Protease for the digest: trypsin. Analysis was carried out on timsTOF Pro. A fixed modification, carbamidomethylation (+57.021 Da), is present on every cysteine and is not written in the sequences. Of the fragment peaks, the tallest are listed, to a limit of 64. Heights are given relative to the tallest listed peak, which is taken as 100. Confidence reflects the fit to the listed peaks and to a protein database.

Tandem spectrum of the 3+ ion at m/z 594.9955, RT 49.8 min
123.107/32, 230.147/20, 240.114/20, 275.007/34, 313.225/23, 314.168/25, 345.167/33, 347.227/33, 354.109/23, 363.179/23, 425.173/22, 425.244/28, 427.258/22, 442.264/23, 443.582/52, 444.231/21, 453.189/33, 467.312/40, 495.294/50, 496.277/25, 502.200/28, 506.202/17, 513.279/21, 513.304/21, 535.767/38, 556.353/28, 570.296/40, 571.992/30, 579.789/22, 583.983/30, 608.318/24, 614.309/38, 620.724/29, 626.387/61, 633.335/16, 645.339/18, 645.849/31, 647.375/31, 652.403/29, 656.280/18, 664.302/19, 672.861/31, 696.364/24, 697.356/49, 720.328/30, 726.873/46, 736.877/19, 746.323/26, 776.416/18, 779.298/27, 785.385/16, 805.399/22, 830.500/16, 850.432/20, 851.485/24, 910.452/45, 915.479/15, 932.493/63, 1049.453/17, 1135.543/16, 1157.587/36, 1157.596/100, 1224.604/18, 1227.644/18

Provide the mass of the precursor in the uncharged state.
Multiplying (m/z − 1.00728) by 3 gives a neutral mass of 1781.965 Da.

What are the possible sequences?
AKLEALPQHVSDFVTK - 99%

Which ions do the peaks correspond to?
230.15 y2-H2O, 313.23 b3, 347.23 y3, 363.18 int PQH, 425.24 b4-NH3, 427.26 int LEAL, 442.26 b4, 495.29 b5-H2O, 496.28 b5-NH3, 513.30 b5, 570.30 y10-H2O++, 626.39 b6, 645.34 b12++, 664.30 int PQHVSD, 696.36 y6, 726.87 y13-H2O++, 851.49 b8, 932.49 y8, 1157.60 y10

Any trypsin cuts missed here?
1 missed, following K2.

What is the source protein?
Vitellogenin domain-containing protein (LOC110529382, A0A8C7PBK7, Oncorhynchus mykiss), residues 1979 to 1994; the same sequence is also encoded elsewhere (other genes: 3).

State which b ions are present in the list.
b3, b4, b5, b6, b8 and b12.